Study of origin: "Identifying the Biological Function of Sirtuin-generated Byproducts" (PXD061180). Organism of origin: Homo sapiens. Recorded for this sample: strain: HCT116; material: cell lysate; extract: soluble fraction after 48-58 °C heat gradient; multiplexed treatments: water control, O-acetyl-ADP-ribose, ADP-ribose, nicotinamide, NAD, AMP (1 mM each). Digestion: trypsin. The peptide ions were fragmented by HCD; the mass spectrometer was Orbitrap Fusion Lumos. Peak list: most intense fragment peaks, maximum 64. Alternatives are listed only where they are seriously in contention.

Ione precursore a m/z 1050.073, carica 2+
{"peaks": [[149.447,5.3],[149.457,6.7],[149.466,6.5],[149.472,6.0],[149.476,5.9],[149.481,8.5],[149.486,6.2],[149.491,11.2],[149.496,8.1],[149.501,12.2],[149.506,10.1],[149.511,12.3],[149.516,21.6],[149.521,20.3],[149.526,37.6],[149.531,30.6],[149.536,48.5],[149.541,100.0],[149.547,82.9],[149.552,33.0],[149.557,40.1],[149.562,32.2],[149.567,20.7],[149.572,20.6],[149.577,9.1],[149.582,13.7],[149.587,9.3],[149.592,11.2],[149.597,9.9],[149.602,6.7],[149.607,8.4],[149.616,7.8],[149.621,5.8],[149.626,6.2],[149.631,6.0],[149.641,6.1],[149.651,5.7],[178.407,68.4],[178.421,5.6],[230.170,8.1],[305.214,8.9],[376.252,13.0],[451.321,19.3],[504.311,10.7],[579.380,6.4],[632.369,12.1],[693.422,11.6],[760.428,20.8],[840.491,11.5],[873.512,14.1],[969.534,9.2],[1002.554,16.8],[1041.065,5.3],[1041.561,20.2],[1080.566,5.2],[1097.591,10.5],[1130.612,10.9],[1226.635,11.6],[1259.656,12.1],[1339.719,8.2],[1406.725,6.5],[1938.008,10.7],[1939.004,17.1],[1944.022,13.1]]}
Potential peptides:
- (tmtpro)-AQQQLEQEFNQK(tmtpro), probability 99%
Chemical formula: C79[13C]14H149N21[15N]4O29 | Calculated mass: 2098.1304 Da | Cleavages seen: 11 of 11 | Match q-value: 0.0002 | Protein: Rab GTPase-binding effector protein 1 (RABEP1, Q15276) | Position in protein: 31-42 | Neutral mass: 2098.131 Da
Peak annotations: tag ion (305.214), b_1 (376.252), y_1 (451.321), b_2 (504.311), y_2 (579.380), b_3 (632.369), y_3 (693.422), b_4 (760.428), y_4 (840.491), b_5 (873.512), y_5 (969.534), b_6 (1002.554), precursor-H2O^2+ (1041.065), precursor-NH3^2+ (1041.561), y_6-NH3 (1080.566), y_6 (1097.591), b_7 (1130.612), y_7 (1226.635), b_8 (1259.656), y_8 (1339.719), b_9 (1406.725)